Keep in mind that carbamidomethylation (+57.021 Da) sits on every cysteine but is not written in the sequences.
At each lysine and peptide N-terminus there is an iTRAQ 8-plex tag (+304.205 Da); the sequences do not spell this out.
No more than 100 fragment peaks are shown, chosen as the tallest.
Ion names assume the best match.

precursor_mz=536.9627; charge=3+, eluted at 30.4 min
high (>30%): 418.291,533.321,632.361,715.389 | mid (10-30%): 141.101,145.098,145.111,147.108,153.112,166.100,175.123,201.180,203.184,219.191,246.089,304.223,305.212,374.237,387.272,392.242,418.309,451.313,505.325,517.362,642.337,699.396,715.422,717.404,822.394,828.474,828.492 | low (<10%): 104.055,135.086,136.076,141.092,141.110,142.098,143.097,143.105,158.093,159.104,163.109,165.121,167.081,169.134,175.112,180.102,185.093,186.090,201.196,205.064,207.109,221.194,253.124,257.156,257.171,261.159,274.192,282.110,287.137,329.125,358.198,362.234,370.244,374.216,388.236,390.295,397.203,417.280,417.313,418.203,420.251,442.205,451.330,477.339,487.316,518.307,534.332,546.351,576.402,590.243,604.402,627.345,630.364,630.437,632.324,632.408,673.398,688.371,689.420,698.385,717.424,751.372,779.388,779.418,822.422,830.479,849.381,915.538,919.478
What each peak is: 104.055 -> M immonium; 158.093 -> y1-NH3; 246.089 -> GGM internal; 257.156 -> y2-NH3; 274.192 -> y2; 305.212 -> tag ion; 370.244 -> y3-NH3; 387.272 -> y3; 390.295 -> a1; 418.291 -> b1; 505.325 -> a2; 518.307 -> y4; 533.321 -> b2; 630.364 -> b3; 632.361 -> y6; 699.396 -> b4-H2O; 715.389 -> y7-CH4SO; 717.404 -> b4; 779.388 -> y7; 828.474 -> y8-CH4SO; 830.479 -> b5
Likeliest peptide: IDPSIM(+15.99)GGMIVR (very strong)
Precursor mass error: -1.2 ppm
Share of listed intensity explained: 37%
From protein: ATP synthase peripheral stalk subunit OSCP, mitochondrial (ATP5PO, A0ABI7YNG7)
Species: Felis catus

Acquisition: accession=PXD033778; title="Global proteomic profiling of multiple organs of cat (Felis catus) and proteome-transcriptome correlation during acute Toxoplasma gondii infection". Sample origin: Felis catus. Experimental condition: time: 7 days post-infection. Protease: trypsin. Recorded on TripleTOF 5600.